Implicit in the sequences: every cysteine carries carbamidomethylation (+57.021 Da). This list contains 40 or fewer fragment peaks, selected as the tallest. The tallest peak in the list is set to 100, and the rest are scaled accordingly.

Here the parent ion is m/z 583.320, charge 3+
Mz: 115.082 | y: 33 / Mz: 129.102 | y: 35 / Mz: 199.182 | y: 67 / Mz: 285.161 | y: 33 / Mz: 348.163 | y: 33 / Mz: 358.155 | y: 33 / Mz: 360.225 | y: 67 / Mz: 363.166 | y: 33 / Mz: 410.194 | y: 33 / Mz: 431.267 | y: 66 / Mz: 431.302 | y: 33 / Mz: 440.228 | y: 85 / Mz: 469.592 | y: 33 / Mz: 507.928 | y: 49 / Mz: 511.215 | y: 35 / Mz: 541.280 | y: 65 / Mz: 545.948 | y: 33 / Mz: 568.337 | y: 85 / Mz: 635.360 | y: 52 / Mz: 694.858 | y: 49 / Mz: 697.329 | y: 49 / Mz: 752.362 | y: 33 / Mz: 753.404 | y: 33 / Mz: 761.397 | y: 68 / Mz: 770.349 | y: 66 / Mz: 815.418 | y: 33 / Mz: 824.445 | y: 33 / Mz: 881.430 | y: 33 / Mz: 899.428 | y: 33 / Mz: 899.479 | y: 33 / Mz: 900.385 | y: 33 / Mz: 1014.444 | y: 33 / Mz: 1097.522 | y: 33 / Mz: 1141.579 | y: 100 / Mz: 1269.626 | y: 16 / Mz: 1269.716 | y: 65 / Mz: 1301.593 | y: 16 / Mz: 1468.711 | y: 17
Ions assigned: y4 431.267, y5 +H 568.337, y8 +TET 899.479, y10 +IE 1141.579, y11 +K 1269.716, y11(2+) 635.360, y12(3+) +H 469.592, y13(2+) +D 761.397, b12(2+) 694.858, y1-H2O 129.102, a2 199.182
Candidates:
  ILDHKIETETHAGRK (prob. 99%)
PTMs: none | Elemental formula: C75H126N24O24 | Monoisotopic mass: 1746.9377 Da | Backbone bonds with an ion: 8 of 14 | From protein: legumain (LOC109085275, A0A9Q9XY12) | Taxon: Cyprinus carpio

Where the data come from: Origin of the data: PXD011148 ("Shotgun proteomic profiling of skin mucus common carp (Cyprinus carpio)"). Origin (species): Cyprinus carpio. Recorded for this sample: material: skin mucus; treatment: non-exposed control; group: non-exposed control. Digestion was done with trypsin. Mass spectrometer used: TripleTOF 5600.